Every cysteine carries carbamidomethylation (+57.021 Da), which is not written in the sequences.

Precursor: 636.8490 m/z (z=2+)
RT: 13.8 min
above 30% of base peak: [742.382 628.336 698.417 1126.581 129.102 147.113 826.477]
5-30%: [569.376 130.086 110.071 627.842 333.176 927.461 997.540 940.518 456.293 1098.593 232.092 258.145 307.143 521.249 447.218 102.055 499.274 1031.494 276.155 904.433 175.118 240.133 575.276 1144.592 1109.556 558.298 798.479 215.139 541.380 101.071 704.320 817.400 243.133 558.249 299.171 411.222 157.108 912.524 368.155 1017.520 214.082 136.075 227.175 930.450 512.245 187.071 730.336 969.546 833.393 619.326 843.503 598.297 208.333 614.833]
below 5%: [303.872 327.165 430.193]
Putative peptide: RVTVLEQNGEK, 99%
Modified residues: none; Error: +0.1 ppm; Bond coverage: 8 of 10; Taxon: Homo sapiens; Neutral mass: 1271.683 Da
Fragment annotation: 147.113 y1, 276.155 y2, 333.176 y3, 447.218 y4, 575.276 y5, 704.320 y6, 817.400 y7, 1017.520 y9, 456.293 b4, 569.376 b5, 698.417 b6, 826.477 b7, 940.518 b8, 997.540 b9, 499.274 b9^2+, 1126.581 b10, 129.102 y1-H2O, 130.086 y1-NH3, 258.145 y2-H2O, 430.193 y4-NH3, 558.249 y5-NH3, 1109.556 b10-NH3, 541.380 a5, 798.479 a7, 912.524 a8, 969.546 a9, 1098.593 a10, 627.842 p-H2O^2+, 628.336 p-NH3^2+, 187.071 internal GE, 215.139 internal LE-CO, 243.133 internal LE, 101.071 Imm-Q, 102.055 Imm-E

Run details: The specimen is from Homo sapiens. Experimental condition: material: right atrium biopsy; clinical group: mitral valve regurgitation; fraction: 9. Protease: trypsin. How were the spectra acquired? On Q Exactive, using HCD.